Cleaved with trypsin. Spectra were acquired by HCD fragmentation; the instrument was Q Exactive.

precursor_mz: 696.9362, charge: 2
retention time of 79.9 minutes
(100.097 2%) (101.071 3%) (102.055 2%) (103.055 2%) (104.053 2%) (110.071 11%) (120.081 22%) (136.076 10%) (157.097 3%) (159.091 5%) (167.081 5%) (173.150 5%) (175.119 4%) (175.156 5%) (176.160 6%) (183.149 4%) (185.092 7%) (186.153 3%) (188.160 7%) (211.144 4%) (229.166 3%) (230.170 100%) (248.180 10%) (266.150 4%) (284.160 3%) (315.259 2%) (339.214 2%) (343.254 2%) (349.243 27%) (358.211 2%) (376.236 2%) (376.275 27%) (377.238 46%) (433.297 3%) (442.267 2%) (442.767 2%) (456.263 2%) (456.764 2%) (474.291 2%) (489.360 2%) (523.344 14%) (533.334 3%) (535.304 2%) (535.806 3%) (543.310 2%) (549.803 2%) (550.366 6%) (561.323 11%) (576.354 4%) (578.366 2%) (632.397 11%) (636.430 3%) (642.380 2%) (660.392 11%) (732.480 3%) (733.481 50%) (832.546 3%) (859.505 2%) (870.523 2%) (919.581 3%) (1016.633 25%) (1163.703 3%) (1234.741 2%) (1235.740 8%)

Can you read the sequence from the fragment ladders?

The precursor sits at m/z 696.9362 with charge 2+, so the neutral mass is 1391.858 Da.

The y ladder begins at 19.018 (water plus a proton) and is read from the C-terminus:
y1 376.275: +357.257 = K(+229.16)
y2 523.344: +147.069 = F
y3 636.430: +113.086 = L/I
y4 733.481: +97.051 = P
y5 832.546: +99.065 = V
y6 919.581: +87.035 = S
y7 1016.633: +97.052 = P
Whole peptide (MH+) minus the last y ion: 376.23 = F with the terminal +229.16

Reading from the N-terminal end, the b series starts at a proton (1.007):
b1 377.238: +376.231 = F with the terminal +229.16
b2 474.291: +97.053 = P
b3 561.323: +87.032 = S
b4 660.392: +99.069 = V
b6 870.523: +210.131 = possibly L/I + P
Delta mass, final b ion to full peptide (MH+ minus water): 504.33 = possibly F + K(+229.16)

[+229.1629]-FPSVPLFK[+229.1629] matches; calculated mass 1391.858 Da. Telling L from I takes more than these masses.

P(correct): 99%
Assigned peaks: 230.170 is cleaved tag, 733.481 is y4, 377.238 is b1, 349.243 is a1, 376.275 is y1, 1016.633 is y7, 120.081 is immonium F, 523.344 is y2, 561.323 is b3, 660.392 is b4, 632.397 is a4, 185.092 is internal-PS, 167.081 is internal-PS-18, 266.150 is internal-PSV-18, 211.144 is internal-PL, 183.149 is internal-PL-28, 832.546 is y5, 533.334 is a3, 636.430 is y3, 919.581 is y6, 157.097 is internal-PS-28, 284.160 is internal-PSV, 474.291 is b2, 358.211 is internal-PLF, 870.523 is b6, 543.310 is b3-18, 642.380 is b4-18